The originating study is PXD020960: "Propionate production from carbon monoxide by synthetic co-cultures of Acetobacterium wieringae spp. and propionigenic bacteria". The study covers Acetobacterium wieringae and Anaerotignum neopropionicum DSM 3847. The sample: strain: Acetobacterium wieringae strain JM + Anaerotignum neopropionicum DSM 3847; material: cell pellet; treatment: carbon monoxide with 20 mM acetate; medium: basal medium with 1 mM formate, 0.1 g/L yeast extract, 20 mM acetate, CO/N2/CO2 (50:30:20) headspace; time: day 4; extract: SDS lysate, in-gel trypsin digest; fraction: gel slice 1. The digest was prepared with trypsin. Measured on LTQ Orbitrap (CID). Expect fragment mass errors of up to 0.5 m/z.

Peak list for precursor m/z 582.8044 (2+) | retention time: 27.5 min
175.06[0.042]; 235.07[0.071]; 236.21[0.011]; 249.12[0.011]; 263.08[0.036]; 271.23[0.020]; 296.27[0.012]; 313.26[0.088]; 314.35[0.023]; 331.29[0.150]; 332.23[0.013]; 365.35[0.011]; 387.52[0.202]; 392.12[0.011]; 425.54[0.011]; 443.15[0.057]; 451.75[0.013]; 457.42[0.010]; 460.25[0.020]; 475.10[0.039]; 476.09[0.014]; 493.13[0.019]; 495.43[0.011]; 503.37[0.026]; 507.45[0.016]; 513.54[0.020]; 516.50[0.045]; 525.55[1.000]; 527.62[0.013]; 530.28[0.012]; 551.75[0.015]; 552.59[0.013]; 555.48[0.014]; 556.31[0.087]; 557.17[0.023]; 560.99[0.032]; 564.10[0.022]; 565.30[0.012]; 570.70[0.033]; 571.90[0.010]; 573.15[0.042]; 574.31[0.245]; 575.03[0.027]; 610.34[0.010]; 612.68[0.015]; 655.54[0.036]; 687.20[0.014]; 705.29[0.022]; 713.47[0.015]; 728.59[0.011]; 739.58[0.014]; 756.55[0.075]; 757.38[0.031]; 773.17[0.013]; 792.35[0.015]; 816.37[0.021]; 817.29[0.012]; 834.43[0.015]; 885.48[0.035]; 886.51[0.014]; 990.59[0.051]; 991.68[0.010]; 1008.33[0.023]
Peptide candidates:
1. DFETVLERR, firm, 99%
Modifications: none; Elemental formula: C50H81N15O17; Theoretical neutral mass: 1163.5935 Da; Share of listed intensity explained: 67%; Bonds covered: 6 of 8; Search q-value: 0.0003; Stretches of unproven order: T4-L6
Assigned peaks: y8^2+ = 525.55; y6^2+ = 387.52; y2 = 331.29; y2-H2O = 313.26; y4-NH3 = 556.31; y6-NH3 = 756.55; a2 = 235.07; b8 = 990.59; y1 = 175.06; b4-H2O = 475.10; b2 = 263.08; y7-NH3 = 885.48; y6-NH3 13C = 757.38; y4-NH3 13C = 557.17; b6 = 705.29; b7-H2O = 816.37; y3 = 460.25; y7-NH3 13C = 886.51; b4-H2O 13C = 476.09; b7-H2O 13C = 817.29; b8 13C = 991.68